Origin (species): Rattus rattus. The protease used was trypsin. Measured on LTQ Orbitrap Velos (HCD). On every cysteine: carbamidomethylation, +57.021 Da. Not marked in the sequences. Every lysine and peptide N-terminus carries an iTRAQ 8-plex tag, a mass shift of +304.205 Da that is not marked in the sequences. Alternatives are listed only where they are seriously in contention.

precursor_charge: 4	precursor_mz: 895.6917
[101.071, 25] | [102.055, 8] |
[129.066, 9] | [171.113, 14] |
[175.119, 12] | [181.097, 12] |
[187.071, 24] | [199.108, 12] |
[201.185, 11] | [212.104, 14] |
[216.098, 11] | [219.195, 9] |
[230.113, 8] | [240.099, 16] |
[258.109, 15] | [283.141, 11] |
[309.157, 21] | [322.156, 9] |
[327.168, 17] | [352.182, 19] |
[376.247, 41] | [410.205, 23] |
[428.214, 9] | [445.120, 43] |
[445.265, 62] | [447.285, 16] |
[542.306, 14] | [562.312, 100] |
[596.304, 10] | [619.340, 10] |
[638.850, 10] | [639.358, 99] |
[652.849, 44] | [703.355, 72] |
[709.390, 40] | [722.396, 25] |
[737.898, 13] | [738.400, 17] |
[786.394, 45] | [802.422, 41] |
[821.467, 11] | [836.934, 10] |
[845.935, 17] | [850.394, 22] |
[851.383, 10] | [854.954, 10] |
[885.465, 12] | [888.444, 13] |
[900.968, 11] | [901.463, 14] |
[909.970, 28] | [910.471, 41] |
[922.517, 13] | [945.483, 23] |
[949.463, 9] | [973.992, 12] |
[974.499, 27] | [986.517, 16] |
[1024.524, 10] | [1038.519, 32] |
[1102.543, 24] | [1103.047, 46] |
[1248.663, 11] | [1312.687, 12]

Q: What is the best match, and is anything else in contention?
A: AADGPGDRFIIGESQAGEQPTQTVM[+15.9949]PGQVM[+15.9949]R (high)

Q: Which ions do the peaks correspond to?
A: immonium Q 101.07, immonium E 102.06, int AG 129.07, int IG 171.11, y1 175.12, int PT-H2O 181.10, int AD 187.07, int PT 199.11, int GPG 212.10, int SQ 216.10, int TQ 230.11, int EQ-H2O 240.10, int EQ 258.11, int PGQ 283.14, int QPT-H2O 309.16, y2 322.16, int QPT 327.17, y6^2 352.18, b1 376.25, int PTQT 428.21, b2 447.29, y5-CH4SO 542.31, b3 562.31, b9^2 596.30, b4 619.34, y6-CH4SO 639.36, b10^2 652.85, y6 703.36, b11^2 709.39, b12^2 737.90, b12^2 13C 738.40, y7-CH4SO 786.39, b13^2 802.42, b14-H2O^2 836.93, b14^2 845.94, y7 850.39, y7 13C 851.38, y8-CH4SO 885.47, b7 888.44, b15-H2O^2 900.97, b15-NH3^2 901.46, b15^2 909.97, b15^2 13C 910.47, b16^2 945.48, y8 949.46, b17^2 973.99, b17^2 13C 974.50, y9-CH4SO 986.52, b18^2 1038.52, b19^2 1102.54, b19^2 13C 1103.05

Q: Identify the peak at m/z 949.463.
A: m/z 949.463: y8, the last 8 residues (VMPGQVMR), charge 1+.

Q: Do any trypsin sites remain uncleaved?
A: Missed after R8; count 1.